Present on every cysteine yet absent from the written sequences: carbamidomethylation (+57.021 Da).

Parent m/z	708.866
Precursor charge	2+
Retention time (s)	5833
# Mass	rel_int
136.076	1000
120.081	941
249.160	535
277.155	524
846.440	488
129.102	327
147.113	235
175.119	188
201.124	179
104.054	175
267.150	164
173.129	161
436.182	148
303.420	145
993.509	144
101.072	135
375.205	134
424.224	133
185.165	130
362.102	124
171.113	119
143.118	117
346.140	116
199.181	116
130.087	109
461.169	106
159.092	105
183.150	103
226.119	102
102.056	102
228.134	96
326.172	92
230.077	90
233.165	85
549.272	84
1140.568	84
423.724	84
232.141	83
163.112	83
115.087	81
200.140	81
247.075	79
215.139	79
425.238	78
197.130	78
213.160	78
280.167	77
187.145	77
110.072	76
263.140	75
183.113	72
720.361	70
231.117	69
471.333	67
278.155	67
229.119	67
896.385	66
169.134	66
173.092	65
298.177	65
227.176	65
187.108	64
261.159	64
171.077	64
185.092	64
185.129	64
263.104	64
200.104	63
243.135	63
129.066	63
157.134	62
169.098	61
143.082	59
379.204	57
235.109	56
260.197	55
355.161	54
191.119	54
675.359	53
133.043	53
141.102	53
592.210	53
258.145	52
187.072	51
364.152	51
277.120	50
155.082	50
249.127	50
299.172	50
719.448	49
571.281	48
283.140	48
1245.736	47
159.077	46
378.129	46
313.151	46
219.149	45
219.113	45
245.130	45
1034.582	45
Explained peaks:
147.11 y_1
436.18 y_3
549.27 y_4
846.44 y_7
423.72 y_7(2+)
993.51 y_8
1140.57 y_9
277.16 b_2
424.22 b_3
129.10 y_1-H2O
130.09 y_1-NH3
258.15 y_2-H2O
249.16 a_2
280.17 internal PSI-H2O
298.18 internal PSI
102.06 imm(E)
120.08 imm(F)
133.04 imm(C(cam))
136.08 imm(Y)
Potential peptides: {"YLFFPSILCEK": "99%"}
Mods: only the fixed ones
Matched intensity: 45%
Backbone bonds with an ion: 6 of 10
From protein: Group 10 secretory phospholipase A2 (Pla2g10, Q9QXX3)
Protein positions: 135-145
Taxon: Mus musculus
Residues whose order the peaks leave open: Y1-L2, P5-I7, C9-E10

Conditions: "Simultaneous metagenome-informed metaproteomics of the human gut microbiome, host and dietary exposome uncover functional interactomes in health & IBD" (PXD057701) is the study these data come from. Species in the dataset: Homo sapiens and Mus musculus. The digestion used trypsin. For these spectra the fragmentation method was HCD.